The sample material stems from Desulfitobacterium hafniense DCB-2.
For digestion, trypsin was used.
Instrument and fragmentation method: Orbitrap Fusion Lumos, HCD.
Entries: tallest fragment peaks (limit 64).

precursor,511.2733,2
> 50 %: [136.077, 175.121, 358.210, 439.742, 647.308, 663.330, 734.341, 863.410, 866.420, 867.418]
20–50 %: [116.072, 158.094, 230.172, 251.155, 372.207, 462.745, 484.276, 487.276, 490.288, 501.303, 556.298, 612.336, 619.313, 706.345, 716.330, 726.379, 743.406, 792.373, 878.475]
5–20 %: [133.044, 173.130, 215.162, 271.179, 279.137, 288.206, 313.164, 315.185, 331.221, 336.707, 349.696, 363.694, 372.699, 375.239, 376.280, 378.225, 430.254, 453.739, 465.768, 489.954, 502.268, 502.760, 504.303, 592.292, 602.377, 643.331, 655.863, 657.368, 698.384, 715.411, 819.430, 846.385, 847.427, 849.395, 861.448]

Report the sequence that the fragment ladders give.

The precursor at m/z 511.2733 with charge 2+ has a neutral mass of 1020.532 Da.

y ladder from the C-terminus, baseline water + proton = 19.018:
y1 175.121: +156.103 = R
y2 288.206: +113.085 = L/I
y3 375.239: +87.033 = S
y5 592.292: +217.053 = a gap consistent with C(+57.02) + G
y6 663.330: +71.038 = A
Difference between MH+ and the last y ion: 358.21 = E with the terminal +229.16

b-ion ladder, read starting at the N-terminus, from a single proton (1.007):
b2 430.254: +429.247 = a gap consistent with A + E, after taking off the terminal +229.16
b3 487.276: +57.022 = G
b4 647.308: +160.032 = C(+57.02)
b5 734.341: +87.033 = S
b6 847.427: +113.086 = L/I
MH+ less water exceeds the last b ion by 156.10, corresponding to R

Match: (tmt)-EAGC(cam)SIR, calculated mass 1020.523 Da. These steps cannot tell L from I.

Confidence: 99%
Ions assigned: 133.044 (imm C(cam)); 158.094 (y1-17); 175.121 (y1); 230.172 (whole tag); 271.179 (y2-17); 288.206 (y2); 331.221 (a1); 358.210 (y3-17); 375.239 (y3); 430.254 (b2); 487.276 (b3); 502.268 (p-18(2+)); 502.760 (p-17(2+)); 592.292 (y5); 619.313 (a4); 647.308 (b4); 663.330 (y6); 706.345 (a5); 716.330 (b5-18); 734.341 (b5); 819.430 (a6); 847.427 (b6)